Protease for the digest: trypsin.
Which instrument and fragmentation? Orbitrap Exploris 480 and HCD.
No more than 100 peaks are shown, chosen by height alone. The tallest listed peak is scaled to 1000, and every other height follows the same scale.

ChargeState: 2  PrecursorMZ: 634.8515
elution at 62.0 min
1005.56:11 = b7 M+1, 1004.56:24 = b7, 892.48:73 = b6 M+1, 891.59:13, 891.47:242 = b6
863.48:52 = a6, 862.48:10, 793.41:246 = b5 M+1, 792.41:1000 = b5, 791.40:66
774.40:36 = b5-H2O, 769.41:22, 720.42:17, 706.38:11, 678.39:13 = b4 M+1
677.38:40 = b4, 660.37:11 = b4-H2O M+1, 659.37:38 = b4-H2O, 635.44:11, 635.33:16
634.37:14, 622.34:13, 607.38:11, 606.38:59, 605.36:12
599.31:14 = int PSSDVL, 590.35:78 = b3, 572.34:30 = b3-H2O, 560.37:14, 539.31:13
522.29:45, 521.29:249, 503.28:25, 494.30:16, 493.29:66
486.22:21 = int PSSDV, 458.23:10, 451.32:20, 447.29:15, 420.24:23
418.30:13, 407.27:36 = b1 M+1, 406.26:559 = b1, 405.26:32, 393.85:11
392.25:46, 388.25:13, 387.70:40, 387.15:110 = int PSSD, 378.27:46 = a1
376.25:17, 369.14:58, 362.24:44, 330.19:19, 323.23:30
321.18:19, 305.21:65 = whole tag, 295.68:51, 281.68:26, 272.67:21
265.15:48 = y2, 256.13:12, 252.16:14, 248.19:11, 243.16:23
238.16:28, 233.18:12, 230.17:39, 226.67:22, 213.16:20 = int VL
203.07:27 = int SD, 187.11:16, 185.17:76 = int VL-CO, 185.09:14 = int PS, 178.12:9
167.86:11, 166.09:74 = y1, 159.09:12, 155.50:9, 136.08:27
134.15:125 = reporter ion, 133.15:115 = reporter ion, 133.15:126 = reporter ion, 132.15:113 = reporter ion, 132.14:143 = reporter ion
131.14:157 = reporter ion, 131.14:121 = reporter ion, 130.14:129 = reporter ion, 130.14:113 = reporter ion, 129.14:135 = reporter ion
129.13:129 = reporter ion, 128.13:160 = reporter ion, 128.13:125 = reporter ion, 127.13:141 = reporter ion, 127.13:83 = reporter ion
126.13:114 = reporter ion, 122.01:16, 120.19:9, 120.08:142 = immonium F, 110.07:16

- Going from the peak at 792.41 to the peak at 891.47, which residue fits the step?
  A difference of 99.06 is observed; it matches valine (V), residue mass 99.07.

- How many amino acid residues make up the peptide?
  Length: 9 residues.

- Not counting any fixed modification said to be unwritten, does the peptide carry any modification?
  Yep: a TMTpro tag on the N-terminus.

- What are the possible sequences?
  (tmtpro)-TPSSDVLVF
Confidence: 99%

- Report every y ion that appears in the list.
  y1 and y2.

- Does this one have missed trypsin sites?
  Count: 0.

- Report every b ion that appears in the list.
  b1, b3, b4, b5, b6 and b7.